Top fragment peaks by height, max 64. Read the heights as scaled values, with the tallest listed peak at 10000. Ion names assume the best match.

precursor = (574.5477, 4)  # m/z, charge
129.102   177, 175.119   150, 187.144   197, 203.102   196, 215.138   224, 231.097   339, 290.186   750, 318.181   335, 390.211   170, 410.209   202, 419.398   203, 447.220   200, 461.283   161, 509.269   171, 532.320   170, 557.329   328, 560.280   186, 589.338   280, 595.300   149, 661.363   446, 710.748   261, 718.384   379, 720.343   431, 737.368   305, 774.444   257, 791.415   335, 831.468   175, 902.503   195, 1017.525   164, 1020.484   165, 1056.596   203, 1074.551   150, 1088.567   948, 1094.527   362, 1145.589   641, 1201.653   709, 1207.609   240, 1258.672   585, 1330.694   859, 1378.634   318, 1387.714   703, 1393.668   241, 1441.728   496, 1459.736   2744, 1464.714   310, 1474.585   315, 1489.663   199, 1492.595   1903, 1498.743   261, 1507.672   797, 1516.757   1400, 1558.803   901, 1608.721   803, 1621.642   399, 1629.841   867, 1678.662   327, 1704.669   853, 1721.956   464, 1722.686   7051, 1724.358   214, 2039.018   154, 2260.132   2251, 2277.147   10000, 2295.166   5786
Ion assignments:
175.12  y(1) +R
532.32  y(4) +QTK
661.36  y(5) +E
774.44  y(6) +L
902.50  y(7) +Q
1017.53  y(8) +D
509.27  y(8)^2
1088.57  y(9) +A
1201.65  y(10) +L
1330.69  y(11) +E
1459.74  y(12) +E
1558.80  y(13) +V
1629.84  y(14) +A
2039.02  y(17) +H(+57.02)SQ
737.37  b(6)
1094.53  b(9) +VEE
1207.61  b(10) +L
1393.67  b(12) +AD
1441.73  y(12)-H2O
720.34  b(6)-NH3
410.21  b(7)-NH3^2
595.30  b(10)-H2O^2
2295.17  p
Candidates, best first:
1. QKH(+57.02)SQAVEELADQLEQTKR (speculative, 35%)
2. (+57.02)-QKHSQAVEELADQLEQTKR (speculative, 20%)
3. QK(+57.02)HSQAVEELADQLEQTKR (speculative, 20%)
The peaks do not settle the modification site.

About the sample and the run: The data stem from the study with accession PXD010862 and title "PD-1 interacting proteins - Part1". Sample organism: Mus musculus. Short-term expanded CD4+ T cells were lysed in n-dodecyl-β-maltoside buffer. Affinity purification was on Strep-Tactin beads with D-biotin elution, then tryptic digestion. Analysis was on an Orbitrap Fusion Lumos using DDA HCD for the spectral library and SWATH-MS for quantification. Recorded for this sample: material: CD4+ effector T cells; extract: Strep-Tactin affinity purification of PD-1 complexes. Enzymatic digestion was performed using trypsin. The peptides were measured on Orbitrap Fusion Lumos. These are deconvoluted peaks, so an ion of higher charge, the precursor included, can appear at its 1+ m/z.